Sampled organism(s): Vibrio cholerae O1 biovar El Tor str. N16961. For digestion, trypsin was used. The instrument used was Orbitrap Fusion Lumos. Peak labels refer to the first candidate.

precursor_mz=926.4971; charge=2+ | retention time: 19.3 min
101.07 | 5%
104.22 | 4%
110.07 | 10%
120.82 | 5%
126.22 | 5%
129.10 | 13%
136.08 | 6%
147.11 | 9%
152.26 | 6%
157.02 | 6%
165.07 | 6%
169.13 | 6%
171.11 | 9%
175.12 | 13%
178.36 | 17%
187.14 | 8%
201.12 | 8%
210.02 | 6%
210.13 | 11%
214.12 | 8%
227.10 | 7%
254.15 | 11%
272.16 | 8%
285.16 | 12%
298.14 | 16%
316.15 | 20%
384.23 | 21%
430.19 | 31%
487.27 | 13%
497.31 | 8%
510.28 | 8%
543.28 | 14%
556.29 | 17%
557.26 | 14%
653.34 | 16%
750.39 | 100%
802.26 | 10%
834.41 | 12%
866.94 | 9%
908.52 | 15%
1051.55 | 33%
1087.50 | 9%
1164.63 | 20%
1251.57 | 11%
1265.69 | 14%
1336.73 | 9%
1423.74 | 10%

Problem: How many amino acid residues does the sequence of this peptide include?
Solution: Number of residues: 18.

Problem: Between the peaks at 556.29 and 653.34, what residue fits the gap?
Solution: A difference of 97.05 is observed; it matches proline (P), residue mass 97.05.

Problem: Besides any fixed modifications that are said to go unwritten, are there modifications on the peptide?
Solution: None.

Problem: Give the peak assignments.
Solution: 147.11 [y1 +K], 556.29 [y5], 653.34 [y6 +P], 750.39 [y7 +P], 1051.55 [y10 +STL], 1164.63 [y11 +I], 1265.69 [y12 +T], 1336.73 [y13 +A], 1423.74 [y14 +S], 201.12 [b2 +IS], 316.15 [b3 +D], 129.10 [y1-H2O], 298.14 [b3-H2O], 254.15 [internal-LSA-H2O], 272.16 [internal-LSA], 101.07 [immonium Q], 110.07 [immonium H]

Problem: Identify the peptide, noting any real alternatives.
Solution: ISDLSATISTLPPHQGSK
Reliability: 99%

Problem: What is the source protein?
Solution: Peptidase M48 domain-containing protein (VC_A0581, Q9KM08), residues 241 to 258.